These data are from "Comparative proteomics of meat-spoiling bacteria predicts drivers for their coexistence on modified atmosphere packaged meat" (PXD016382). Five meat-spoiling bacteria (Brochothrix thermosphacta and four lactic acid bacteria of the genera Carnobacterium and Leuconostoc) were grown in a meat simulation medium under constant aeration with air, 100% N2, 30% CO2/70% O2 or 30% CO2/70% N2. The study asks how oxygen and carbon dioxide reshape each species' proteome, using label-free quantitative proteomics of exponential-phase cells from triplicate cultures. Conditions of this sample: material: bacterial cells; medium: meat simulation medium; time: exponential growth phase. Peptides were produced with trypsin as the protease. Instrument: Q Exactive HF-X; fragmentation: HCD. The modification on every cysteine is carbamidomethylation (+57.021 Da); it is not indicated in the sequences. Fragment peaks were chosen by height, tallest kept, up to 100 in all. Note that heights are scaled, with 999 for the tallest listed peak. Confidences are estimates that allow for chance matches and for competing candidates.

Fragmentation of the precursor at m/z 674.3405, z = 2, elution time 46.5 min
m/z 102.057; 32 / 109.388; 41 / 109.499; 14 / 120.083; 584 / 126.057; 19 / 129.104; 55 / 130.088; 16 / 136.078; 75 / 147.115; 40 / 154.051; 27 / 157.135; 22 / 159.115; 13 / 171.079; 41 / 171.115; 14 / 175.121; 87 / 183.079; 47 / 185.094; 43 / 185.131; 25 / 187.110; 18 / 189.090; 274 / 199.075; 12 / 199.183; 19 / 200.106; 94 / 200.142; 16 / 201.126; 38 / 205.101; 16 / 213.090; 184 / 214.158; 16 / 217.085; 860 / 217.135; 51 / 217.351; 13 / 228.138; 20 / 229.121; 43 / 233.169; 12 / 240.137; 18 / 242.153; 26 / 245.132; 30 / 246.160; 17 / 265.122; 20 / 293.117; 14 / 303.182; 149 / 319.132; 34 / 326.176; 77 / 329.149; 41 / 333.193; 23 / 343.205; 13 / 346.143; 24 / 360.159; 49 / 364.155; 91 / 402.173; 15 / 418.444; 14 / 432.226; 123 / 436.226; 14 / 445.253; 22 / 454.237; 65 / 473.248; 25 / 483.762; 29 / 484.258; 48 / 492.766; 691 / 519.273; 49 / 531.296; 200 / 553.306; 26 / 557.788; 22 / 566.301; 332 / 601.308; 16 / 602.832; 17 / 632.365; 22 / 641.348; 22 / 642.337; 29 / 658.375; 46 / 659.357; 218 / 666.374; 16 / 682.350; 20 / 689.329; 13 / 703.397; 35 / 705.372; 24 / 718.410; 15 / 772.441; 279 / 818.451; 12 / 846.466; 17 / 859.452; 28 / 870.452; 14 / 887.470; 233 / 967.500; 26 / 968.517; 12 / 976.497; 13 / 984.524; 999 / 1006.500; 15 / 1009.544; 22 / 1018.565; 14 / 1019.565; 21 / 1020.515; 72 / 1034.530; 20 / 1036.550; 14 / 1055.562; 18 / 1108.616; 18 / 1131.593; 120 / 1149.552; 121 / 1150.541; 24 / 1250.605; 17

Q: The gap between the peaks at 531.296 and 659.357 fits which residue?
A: The two peaks differ by 128.061; this matches glutamine (Q), residue mass 128.059.

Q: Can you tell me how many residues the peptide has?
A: Number of residues: 11.

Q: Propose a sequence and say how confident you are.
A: SEFPDLQVEQR
Assignment confidence: 99%

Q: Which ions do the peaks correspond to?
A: 102.06 immonium E, 120.08 immonium F, 175.12 y1, 185.09 internal PD-28, 189.09 a2, 199.08 b2-18, 200.14 internal QV-28, 201.13 internal DL-28, 213.09 internal PD, 214.16 internal LQ-28, 217.09 b2, 217.14 internal FP-28, 228.14 internal QV, 229.12 internal DL, 242.15 internal LQ, 245.13 internal FP, 303.18 y2, 326.18 internal PDL, 346.14 b3-18, 360.16 internal FPD, 364.16 b3, 432.23 y3, 454.24 internal PDLQ, 473.25 internal FPDL, 483.76 y8-18(2+), 484.26 y8-17(2+), 492.77 y8(2+), 531.30 y4, 553.31 internal PDLQV, 557.79 y9-17(2+), 566.30 y9(2+), 641.35 y5-18, 659.36 y5, 682.35 internal PDLQVE, 689.33 b6, 772.44 y6, 870.45 y7-17, 887.47 y7, 967.50 y8-17, 984.52 y8, 1131.59 y9
Likely also present: AQEMDAAIWGTR, charge 2, m/z 674.83; its peaks: 200.11 b2, 329.15 b3, 333.19 y3, 519.27 y4, 632.37 y5, 703.40 y6, 1149.55 y10